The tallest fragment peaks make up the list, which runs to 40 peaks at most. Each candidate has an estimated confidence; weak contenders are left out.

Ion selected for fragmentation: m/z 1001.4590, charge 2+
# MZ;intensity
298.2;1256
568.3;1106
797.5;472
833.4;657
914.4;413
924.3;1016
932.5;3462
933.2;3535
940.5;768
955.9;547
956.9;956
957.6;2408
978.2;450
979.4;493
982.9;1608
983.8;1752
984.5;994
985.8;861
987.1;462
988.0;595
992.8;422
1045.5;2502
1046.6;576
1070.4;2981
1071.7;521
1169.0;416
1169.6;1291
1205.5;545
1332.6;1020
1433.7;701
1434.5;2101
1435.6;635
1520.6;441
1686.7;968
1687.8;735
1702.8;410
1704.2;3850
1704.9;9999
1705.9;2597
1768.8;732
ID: HC(+57.02)PSSTYVIC(+57.02)NDTNLSK(+6.02) (confident)
Theoretical neutral mass: 2000.9027 Da
Cleavages seen: 10 of 16
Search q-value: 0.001
Organism: Saccharomyces cerevisiae
Annotation: [(568.3, "y_5"), (797.5, "y_7"), (957.6, "y_8"), (1070.4, "y_9"), (1169.6, "y_10"), (1332.6, "y_11"), (1433.7, "y_12"), (1520.6, "y_13"), (1704.9, "y_15"), (933.2, "y_16 2+"), (298.2, "b_2"), (833.4, "b_7"), (932.5, "b_8"), (1045.5, "b_9"), (1205.5, "b_10"), (1434.5, "b_12"), (940.5, "y_8-NH3"), (914.4, "b_8-H2O"), (1046.6, "b_9 iso1"), (1435.6, "b_12 iso1"), (1705.9, "y_15 iso1")]

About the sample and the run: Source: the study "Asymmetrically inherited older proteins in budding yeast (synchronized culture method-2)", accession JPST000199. Species sampled: Saccharomyces cerevisiae. Recorded for this sample: run type: fraction series; material: daughter cells; time: one synchronized cell cycle from virgin G1 cells; fraction: 12. The peptides come from proteins digested with trypsin. The mass spectrometer was LTQ Orbitrap. Fragment tolerance: 0.5 m/z.